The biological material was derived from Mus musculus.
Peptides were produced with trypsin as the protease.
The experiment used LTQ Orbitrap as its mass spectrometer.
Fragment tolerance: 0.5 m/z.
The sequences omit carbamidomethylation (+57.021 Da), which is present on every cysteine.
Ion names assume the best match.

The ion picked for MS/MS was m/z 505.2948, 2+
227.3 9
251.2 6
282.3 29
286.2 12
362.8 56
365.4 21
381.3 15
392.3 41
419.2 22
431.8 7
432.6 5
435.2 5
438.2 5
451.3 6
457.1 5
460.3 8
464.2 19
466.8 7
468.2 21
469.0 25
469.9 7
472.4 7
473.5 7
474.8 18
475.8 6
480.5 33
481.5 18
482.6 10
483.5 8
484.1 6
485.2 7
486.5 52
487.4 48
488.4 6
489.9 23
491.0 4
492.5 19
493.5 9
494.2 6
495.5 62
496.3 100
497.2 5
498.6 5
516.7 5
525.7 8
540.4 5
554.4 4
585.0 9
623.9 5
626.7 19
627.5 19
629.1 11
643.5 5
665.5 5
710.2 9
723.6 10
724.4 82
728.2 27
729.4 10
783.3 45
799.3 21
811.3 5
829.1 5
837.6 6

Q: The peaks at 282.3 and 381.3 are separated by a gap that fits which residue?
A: The separation is 99.0, consistent with valine (V) at residue mass 99.1.

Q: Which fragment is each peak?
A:
y2: 282.3
y3: 381.3
y4: 480.5
y5: 627.5
y6: 724.4
y6(2+): 362.8
y7: 837.6
y7(2+): 419.2
b3: 286.2
p-H2O(2+): 496.3

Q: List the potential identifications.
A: GDLPFVVTR(+6.02) [99%]

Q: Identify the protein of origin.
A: Myosin-9 (Myh9, Q8VDD5), residues 1924 to 1932.

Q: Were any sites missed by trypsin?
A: Missed sites: 0.